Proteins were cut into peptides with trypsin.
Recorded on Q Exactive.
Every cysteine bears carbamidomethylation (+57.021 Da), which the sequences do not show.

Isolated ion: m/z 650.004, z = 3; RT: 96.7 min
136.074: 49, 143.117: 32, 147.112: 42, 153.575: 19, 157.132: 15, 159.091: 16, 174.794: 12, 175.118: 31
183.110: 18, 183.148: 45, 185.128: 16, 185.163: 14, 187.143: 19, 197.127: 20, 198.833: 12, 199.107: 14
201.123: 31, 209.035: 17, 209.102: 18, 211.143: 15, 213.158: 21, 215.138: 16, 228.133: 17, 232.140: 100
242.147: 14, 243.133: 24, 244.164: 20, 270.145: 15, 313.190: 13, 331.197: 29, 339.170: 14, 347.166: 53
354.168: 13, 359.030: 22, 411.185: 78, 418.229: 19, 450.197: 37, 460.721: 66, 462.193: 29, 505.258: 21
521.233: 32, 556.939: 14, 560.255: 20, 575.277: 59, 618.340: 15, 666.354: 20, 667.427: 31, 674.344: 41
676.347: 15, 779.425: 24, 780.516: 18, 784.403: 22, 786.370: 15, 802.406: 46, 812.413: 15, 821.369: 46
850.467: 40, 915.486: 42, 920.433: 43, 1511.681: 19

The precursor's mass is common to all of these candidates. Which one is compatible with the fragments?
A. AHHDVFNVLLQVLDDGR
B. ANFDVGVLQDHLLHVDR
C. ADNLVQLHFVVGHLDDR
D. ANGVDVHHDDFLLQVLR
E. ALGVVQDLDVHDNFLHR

The answer is A.

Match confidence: secure
Fragment matches: y1 = 175.118; internal VL-CO = 185.163; b2 = 209.102; internal VL = 213.158; internal QV = 228.133; y2 = 232.140; internal LQ = 242.147; y3 = 347.166; b6^2+ = 354.168; b7^2+ = 411.185; b8^2+ = 460.721; y4 = 462.193; b5 = 560.255; y5 = 575.277; y6 = 674.344; y7 = 802.406; b7 = 821.369; y8 = 915.486; b8 = 920.433